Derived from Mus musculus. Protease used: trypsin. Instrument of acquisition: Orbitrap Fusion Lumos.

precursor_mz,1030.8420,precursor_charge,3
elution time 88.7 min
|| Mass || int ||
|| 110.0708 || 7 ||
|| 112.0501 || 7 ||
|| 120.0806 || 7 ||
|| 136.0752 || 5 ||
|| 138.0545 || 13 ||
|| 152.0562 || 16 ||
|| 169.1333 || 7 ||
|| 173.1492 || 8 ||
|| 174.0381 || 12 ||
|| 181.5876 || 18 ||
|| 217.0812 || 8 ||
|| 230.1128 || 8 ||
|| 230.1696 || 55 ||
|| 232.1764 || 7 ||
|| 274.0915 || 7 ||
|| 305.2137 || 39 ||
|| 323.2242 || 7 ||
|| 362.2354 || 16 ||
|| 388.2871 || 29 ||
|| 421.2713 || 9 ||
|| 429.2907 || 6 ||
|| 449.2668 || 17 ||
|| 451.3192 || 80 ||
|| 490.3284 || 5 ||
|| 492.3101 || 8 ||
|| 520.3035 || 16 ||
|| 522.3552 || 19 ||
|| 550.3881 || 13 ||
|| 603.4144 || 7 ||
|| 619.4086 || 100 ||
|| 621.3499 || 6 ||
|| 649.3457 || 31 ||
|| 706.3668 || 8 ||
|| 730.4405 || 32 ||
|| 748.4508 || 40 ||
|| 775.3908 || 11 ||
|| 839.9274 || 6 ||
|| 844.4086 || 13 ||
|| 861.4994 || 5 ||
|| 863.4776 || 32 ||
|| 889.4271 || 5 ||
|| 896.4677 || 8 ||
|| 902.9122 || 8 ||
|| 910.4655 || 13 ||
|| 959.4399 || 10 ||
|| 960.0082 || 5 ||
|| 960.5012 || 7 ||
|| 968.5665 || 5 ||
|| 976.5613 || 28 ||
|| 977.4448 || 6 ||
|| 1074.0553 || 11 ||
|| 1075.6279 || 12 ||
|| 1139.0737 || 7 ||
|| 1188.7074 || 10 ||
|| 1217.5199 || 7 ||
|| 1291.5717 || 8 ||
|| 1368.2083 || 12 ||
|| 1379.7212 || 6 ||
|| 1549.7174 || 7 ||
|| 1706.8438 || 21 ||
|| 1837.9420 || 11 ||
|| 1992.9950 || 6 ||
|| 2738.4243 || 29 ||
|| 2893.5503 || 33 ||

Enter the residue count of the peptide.
The peptide has 20 residues.

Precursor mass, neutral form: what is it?
It is 3089.504 Da, since (m/z − 1.00728) × 3 gives that value.

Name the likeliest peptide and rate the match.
{"(tmtpro)-GSAEGS(ph)S(ph)DEEGK(tmtpro)LVIDEPAK(tmtpro)": "almost certain, 99%"}

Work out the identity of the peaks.
y3 at 619.41, y1 at 451.32, y4 at 748.45, tag ion at 305.21, y5 at 863.48, y4-H2O at 730.44, b4 at 649.35, y6 at 976.56, y2 at 522.36, b2 at 449.27, b1 at 362.24, b3 at 520.30, y7 at 1075.63, b6-H3PO4 at 775.39, y8 at 1188.71, a2 at 421.27, b5 at 706.37, a3 at 492.31, b12-H3PO4++ at 902.91, int GK(tmtpro)L at 603.41, a4 at 621.35, y12++ at 968.57, int GK(tmtpro) at 490.33